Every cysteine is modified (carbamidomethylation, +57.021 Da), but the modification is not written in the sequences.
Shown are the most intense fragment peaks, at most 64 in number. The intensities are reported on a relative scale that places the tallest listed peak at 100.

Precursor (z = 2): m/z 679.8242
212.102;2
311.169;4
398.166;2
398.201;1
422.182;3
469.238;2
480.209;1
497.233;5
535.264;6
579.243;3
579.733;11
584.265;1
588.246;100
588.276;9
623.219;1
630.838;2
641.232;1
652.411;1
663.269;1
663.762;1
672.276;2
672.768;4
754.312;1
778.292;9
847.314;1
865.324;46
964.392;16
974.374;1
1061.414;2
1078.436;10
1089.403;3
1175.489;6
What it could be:
- PGQS(+79.97)EQPAPVLR (0.55)
- something else (0.45)
Neutral mass: 1357.634 Da
Annotation:
- precursor-98^2, 630.838
- y(6), 652.411

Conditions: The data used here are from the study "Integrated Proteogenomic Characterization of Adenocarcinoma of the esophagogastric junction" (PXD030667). organism=Homo sapiens. The digestion used trypsin. The mass spectrometer was autoflex.